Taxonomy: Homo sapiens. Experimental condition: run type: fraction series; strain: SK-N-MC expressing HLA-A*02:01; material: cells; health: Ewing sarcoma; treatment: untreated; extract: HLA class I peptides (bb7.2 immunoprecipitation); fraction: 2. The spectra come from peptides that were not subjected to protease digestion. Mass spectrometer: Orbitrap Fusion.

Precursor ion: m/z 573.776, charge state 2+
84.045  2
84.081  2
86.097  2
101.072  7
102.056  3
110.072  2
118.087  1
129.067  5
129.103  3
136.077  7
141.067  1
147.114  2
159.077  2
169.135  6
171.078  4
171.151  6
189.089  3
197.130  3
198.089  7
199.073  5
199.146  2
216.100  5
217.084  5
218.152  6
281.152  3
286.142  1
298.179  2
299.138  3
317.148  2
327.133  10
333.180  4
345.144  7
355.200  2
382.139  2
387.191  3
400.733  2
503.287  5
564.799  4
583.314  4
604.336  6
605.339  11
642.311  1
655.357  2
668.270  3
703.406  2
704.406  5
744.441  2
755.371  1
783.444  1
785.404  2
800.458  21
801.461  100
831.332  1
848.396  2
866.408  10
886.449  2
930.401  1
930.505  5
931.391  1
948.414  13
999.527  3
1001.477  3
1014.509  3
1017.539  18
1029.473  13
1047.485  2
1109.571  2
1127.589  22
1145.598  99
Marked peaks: 84.05 is E-H2O immonium, 101.07 is Q immonium, 102.06 is E immonium, 110.07 is H immonium, 118.09 is y(1), 136.08 is Y immonium, 171.15 is a(2), 199.15 is b(2), 281.15 is y(2), 848.40 is b(8)-H2O, 866.41 is b(8), 930.40 is y(8)-H2O, 931.39 is y(8)-NH3, 948.41 is y(8), 1001.48 is a(9), 1029.47 is b(9), 1047.49 is y(9)
Candidate sequences:
1. VVDEHTGQYV, 0.90
Modifications: none | Elemental formula: C50H75N13O18 | Calculated mass: 1145.5353 Da | Protein: Jouberin (AHI1, Q8N157) | Residues: 370-379 | Protein's organism: Homo sapiens | Observed mass: 1145.537 Da | Residues whose order the peaks leave open: D3-Q8